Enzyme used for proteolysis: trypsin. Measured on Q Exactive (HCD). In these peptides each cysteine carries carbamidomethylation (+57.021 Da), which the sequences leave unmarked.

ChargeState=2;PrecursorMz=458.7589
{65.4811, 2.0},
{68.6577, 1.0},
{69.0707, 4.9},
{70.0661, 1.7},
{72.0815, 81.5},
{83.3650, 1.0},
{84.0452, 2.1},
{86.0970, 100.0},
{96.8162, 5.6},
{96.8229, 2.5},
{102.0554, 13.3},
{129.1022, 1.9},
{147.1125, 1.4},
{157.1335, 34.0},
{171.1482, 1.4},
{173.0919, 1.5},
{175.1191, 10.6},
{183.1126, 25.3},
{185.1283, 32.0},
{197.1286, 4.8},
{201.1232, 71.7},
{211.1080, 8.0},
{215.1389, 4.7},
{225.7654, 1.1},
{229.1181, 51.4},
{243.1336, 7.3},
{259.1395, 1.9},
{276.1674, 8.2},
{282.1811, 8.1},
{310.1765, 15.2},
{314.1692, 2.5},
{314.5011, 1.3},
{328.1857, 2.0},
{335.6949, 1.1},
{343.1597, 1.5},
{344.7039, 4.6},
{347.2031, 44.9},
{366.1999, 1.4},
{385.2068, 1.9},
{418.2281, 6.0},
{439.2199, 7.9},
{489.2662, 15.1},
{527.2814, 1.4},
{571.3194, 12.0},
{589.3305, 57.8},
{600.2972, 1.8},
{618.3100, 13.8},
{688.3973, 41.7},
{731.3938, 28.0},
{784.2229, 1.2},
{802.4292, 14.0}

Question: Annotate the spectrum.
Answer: 175.1191 (y1); 276.1674 (y2); 347.2031 (y3); 589.3305 (y5); 688.3973 (y6); 344.7039 (y6++); 229.1181 (b2); 328.1857 (b3); 259.1395 (y2-NH3); 571.3194 (y5-H2O); 335.6949 (y6-H2O++); 211.1080 (b2-H2O); 310.1765 (b3-H2O); 439.2199 (b4-H2O); 102.0554 (a1); 201.1232 (a2); 157.1335 (int IA-CO); 173.0919 (int AT); 185.1283 (int IA); 215.1389 (int EI-CO); 243.1336 (int EI); 314.1692 (int EIA); 72.0815 (Imm-V); 84.0452 (Imm-E-H2O); 86.0970 (Imm-L/I)

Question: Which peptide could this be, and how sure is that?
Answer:
- EVVEIATR (0.98)

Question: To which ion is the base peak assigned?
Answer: You are looking at Imm-L/I at m/z 86.0970, which corresponds to the immonium ion of leucine or isoleucine.

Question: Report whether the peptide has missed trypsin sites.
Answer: None present.

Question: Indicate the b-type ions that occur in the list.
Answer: b2 and b3.